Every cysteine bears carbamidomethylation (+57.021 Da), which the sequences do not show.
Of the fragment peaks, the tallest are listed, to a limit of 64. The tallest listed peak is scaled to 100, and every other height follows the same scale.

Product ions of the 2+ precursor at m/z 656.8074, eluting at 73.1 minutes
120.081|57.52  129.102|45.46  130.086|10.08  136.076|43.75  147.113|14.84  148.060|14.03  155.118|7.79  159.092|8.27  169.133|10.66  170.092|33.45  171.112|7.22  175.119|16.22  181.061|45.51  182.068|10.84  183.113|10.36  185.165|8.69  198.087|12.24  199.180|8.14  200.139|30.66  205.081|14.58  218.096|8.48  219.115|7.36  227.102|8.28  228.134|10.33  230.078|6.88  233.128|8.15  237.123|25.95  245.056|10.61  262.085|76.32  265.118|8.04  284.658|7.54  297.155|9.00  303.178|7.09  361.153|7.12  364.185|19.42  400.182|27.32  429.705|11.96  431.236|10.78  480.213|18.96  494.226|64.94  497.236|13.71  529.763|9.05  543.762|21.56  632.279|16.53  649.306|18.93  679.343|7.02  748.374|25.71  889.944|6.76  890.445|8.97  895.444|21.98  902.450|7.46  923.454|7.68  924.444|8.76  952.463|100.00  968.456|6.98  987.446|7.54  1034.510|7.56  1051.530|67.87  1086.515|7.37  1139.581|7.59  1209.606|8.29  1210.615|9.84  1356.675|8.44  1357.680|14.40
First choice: NM[+15.9949]VGFVW[+31.9898]QGAR
ID confidence: 90%
Molecular formula: C57H85N17O17S; Calculated monoisotopic mass: 1311.6030 Da; Precursor mass error: -2.1 ppm; Order not shown by the fragments: N1-M2, G9-A10
Peaks accounted for: 175.119 y1, 303.178 y3, 431.236 y4, 649.306 y5, 748.374 y6, 895.444 y7, 952.463 y8, 1051.530 y9, 262.085 b2, 361.153 b3, 632.279 y5-NH3, 1034.510 y9-NH3, 198.087 b2-CH4SO, 245.056 b2-NH3, 297.155 b3-CH4SO, 120.081 F immonium, 159.092 W immonium

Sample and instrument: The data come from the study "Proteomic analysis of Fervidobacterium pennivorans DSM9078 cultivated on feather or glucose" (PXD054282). The sample analysed here came from Fervidobacterium pennivorans DSM 9078. Conditions of this sample: strain: DSM 9078; genome: CP003260. Digestion enzyme: trypsin. MS used: Orbitrap Exploris 480.